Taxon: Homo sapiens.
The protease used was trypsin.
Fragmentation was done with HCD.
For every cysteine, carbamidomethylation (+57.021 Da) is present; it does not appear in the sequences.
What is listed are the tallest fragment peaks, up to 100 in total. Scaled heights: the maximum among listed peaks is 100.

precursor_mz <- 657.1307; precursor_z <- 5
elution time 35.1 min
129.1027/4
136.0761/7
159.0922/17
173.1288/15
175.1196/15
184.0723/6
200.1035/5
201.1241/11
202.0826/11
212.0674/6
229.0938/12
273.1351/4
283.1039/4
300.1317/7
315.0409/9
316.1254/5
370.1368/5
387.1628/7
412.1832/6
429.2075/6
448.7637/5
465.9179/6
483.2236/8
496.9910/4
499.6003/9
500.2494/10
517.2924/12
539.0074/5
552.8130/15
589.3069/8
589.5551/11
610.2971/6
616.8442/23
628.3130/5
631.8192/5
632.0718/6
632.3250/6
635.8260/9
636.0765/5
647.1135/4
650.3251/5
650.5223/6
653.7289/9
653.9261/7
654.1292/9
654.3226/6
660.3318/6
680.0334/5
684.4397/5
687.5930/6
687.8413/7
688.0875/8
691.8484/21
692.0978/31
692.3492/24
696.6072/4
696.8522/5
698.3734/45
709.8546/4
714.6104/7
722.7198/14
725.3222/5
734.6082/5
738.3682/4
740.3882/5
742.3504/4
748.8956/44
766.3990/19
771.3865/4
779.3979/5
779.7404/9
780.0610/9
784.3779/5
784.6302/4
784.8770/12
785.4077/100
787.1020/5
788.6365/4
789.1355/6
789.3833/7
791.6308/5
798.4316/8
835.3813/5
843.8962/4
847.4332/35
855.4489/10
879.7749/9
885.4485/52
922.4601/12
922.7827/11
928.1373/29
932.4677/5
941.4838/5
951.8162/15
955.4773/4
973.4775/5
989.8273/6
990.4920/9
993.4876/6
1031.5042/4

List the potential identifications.
LSNNAQNWGMQRATNVTYQAHHVSRNKR - 99%

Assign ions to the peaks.
175.1196 y1 | 448.7637 y7^2+ | 517.2924 y8^2+ | 552.8130 y9^2+ | 616.8442 y10^2+ | 698.3734 y11^2+ | 465.9179 y11^3+ | 748.8956 y12^2+ | 499.6003 y12^3+ | 798.4316 y13^2+ | 855.4489 y14^2+ | 680.0334 y17^3+ | 722.7198 y18^3+ | 766.3990 y19^3+ | 785.4077 y20^3+ | 847.4332 y21^3+ | 885.4485 y22^3+ | 928.1373 y23^3+ | 951.8162 y24^3+ | 989.8273 y25^3+ | 201.1241 b2 | 429.2075 b4 | 500.2494 b5 | 628.3130 b6 | 742.3504 b7 | 843.8962 b15^2+ | 740.3882 y12-NH3^2+ | 412.1832 b4-NH3 | 483.2236 b5-NH3 | 610.2971 b6-H2O | 725.3222 b7-NH3 | 835.3813 b15-NH3^2+ | 173.1288 a2 | 653.7289 p-NH3^5+ | 184.0723 internal SN-H2O | 200.1035 internal AQ | 202.0826 internal SN | 229.0938 internal NN | 300.1317 internal NNA | 316.1254 internal SNN | 387.1628 internal SNNA | 136.0761 imm(Y) | 159.0922 imm(W) | 653.9261 p-NH3^5+ isotope | 654.1292 p-NH3^5+ 2nd isotope

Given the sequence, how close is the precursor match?
Taking 657.1299 as the calculated m/z, the error equals +1.2 ppm.

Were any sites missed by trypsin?
3; cleavage was missed after R12, R25 and K27.

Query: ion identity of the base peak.
The peak at m/z 785.4077 belongs to y20^3+, i.e. the last 20 residues (GMQRATNVTYQAHHVSRNKR), charge 3+.